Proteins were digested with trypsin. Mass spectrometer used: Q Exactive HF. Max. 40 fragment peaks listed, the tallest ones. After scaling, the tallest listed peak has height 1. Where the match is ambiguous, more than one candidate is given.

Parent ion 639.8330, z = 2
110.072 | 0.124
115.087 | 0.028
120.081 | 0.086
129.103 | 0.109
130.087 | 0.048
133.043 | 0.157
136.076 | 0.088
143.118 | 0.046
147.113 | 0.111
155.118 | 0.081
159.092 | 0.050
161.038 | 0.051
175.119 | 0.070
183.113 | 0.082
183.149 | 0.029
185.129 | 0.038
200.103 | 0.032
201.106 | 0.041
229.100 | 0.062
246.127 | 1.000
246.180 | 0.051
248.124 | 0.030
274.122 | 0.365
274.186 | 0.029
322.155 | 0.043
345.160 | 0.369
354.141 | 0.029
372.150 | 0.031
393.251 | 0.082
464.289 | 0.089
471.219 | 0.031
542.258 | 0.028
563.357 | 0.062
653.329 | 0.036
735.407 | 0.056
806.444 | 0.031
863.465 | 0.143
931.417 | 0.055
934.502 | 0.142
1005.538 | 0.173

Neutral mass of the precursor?
1277.651 Da, where the mass equals 2 times (m/z − 1.00728).

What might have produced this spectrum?
C(+57.02)LAAGAGDVAFVK
Probability correct: 0.99

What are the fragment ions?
[(120.081, "immonium F"), (129.103, "y1-H2O"), (130.087, "y1-NH3"), (133.043, "a1"), (147.113, "y1"), (185.129, "LA internal"), (200.103, "AAG internal"), (246.127, "a2"), (246.180, "y2"), (274.122, "b2"), (345.160, "b3"), (393.251, "y3"), (464.289, "y4"), (563.357, "y5"), (735.407, "y7"), (806.444, "y8"), (863.465, "y9"), (934.502, "y10"), (1005.538, "y11")]

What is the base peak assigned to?
At m/z 246.127 the ion is a2, which denotes the first 2 residues (CL), charge 1+, minus CO.

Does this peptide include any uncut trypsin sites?
Zero.

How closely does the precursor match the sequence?
Expected m/z 639.8292; deviation +6.0 ppm.